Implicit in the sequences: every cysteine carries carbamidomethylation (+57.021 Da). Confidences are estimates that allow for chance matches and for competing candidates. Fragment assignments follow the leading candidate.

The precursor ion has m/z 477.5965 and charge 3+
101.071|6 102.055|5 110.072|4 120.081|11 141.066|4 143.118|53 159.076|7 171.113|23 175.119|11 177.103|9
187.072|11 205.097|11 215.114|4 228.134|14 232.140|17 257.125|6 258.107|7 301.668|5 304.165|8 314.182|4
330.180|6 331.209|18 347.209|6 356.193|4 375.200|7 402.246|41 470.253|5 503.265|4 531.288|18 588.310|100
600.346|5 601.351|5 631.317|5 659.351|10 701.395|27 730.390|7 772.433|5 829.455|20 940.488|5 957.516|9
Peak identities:
* 588.310 = y6
* 143.118 = a2
* 402.246 = y4
* 701.395 = y7
* 171.113 = b2
* 829.455 = y9
* 531.288 = y5
* 331.209 = y3
* 232.140 = y2
* 228.134 = b3
* 120.081 = immonium F
* 187.072 = internal GE
* 175.119 = y1
* 205.097 = internal GF
* 659.351 = b7
* 177.103 = internal GF-CO
* 957.516 = y10
* 304.165 = internal VGF
* 730.390 = b8
* 159.076 = internal GE-CO
* 258.107 = internal GEA
* 375.200 = b4
* 101.071 = immonium Q
* 347.209 = a4
* 257.125 = internal QGA
* 772.433 = y8
* 940.488 = y10-NH3
* 470.253 = y10-H2O^2
* 102.055 = immonium E
* 215.114 = y2-NH3
* 314.182 = y3-NH3
* 356.193 = internal VQGA
Proposed sequence: AVGFVQGAIGEAVGR
Conf.: firm, 99%
Mods: none | Formula: C63H103N19O19 | Calculated monoisotopic mass: 1429.7678 Da | Mass error: -0.1 ppm | Intensity explained: 93% | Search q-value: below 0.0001 | Protein: Zinc metalloendopeptidase (FRAAL4107, Q0RIC1) | Residues: 350-364 | Residues the ladder does not order: A1-V2

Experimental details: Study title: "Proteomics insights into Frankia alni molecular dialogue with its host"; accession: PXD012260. Sample from Frankia alni ACN14a. Recorded for this sample: strain: ACN14a. Digestion protease: trypsin. Acquisition was done on Q Exactive.